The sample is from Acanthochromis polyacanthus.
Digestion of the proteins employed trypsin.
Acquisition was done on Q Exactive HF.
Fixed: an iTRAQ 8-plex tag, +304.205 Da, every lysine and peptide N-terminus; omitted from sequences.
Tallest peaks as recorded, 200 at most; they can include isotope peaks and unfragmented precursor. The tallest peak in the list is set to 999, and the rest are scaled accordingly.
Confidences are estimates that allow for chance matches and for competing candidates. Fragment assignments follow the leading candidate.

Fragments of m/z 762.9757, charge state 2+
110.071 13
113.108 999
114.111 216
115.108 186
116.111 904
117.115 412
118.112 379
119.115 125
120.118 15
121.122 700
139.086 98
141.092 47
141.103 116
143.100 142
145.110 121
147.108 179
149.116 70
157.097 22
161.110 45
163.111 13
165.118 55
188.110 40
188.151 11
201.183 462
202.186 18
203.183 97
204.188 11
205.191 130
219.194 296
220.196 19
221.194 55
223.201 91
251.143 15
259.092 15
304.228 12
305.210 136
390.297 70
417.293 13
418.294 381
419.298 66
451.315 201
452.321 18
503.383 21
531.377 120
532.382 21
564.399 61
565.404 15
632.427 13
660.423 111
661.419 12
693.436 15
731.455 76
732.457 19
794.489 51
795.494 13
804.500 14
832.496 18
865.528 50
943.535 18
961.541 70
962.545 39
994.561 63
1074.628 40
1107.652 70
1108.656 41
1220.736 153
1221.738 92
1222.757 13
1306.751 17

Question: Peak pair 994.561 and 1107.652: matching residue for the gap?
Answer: Spacing 113.091 -> leucine or isoleucine (L/I), residue mass 113.084.

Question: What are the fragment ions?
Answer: 451.315 (y1), 564.399 (y2), 693.436 (y3), 794.489 (y4), 865.528 (y5), 994.561 (y6), 1107.652 (y7), 418.294 (b1), 531.377 (b2), 660.423 (b3), 731.455 (b4), 832.496 (b5), 961.541 (b6), 1074.628 (b7), 943.535 (b6-18), 390.297 (a1), 503.383 (a2), 632.427 (a3), 305.210 (intact tag), 113.108 (reporter), 114.111 (reporter), 115.108 (reporter), 116.111 (reporter), 117.115 (reporter), 118.112 (reporter), 119.115 (reporter), 120.118 (reporter), 121.122 (reporter), 419.298 (b1 isotope), 452.321 (y1 isotope), 532.382 (b2 isotope), 565.404 (y2 isotope), 732.457 (b4 isotope), 795.494 (y4 isotope), 962.545 (b6 isotope), 1108.656 (y7 isotope)

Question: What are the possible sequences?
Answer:
#1 LLEATELK (prob. 0.90)
#2 ILEATELK (prob. 0.05)
These differ only by I and L, which have the same mass.

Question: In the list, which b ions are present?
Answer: b1, b2, b3, b4, b5, b6 and b7.

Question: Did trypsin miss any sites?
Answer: None.